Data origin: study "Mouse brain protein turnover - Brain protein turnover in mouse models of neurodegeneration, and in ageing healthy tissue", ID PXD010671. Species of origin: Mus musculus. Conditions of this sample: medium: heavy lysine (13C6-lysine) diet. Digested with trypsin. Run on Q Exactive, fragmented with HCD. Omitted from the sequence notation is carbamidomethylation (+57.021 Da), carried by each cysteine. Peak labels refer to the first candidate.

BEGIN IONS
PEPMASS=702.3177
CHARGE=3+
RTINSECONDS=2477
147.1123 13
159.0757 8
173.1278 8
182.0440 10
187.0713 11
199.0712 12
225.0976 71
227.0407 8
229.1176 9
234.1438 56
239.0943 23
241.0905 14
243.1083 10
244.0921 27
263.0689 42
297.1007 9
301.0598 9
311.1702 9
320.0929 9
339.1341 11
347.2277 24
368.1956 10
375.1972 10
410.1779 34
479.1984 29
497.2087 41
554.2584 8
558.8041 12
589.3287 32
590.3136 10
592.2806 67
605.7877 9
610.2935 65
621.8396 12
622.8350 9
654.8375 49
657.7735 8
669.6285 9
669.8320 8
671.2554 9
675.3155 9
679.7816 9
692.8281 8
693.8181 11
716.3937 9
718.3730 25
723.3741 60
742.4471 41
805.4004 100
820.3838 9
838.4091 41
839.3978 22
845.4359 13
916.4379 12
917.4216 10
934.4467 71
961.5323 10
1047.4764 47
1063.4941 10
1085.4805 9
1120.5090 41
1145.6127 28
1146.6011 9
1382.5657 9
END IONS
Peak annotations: 147.1123 y1+; 234.1438 y2+; 347.2277 y3+; 589.3287 y5+; 718.3730 y6+; 805.4004 y7+; 934.4467 y8+; 1063.4941 y9+; 1120.5090 y10+; 1382.5657 y12+; 225.0976 b2+; 410.1779 b4+; 497.2087 b5+; 610.2935 b6+; 723.3741 b7+; 838.4091 b8+; 916.4379 y8-H2O+; 917.4216 y8-NH3+; 479.1984 b5-H2O+; 592.2806 b6-H2O+; 820.3838 b8-H2O+; 159.0757 AS internal; 187.0713 GE internal; 229.1176 ID internal; 243.1083 NQ internal; 244.0921 EN internal; 263.0689 DM(ox) internal; 320.0929 DM(ox)G internal
First choice: SHNASIIDM(ox)GEESENQLSK (high, 99%)
Modified residues: oxidation on M9
Explained intensity: 65%
Bond coverage: 15 of 18
From protein: Calcium-dependent secretion activator 1 (Cadps, Q80TJ1)
Taxon: Mus musculus
Observed mass: 2103.931 Da
Stretches of unproven order: S1-H2, N3-A4, N15-Q16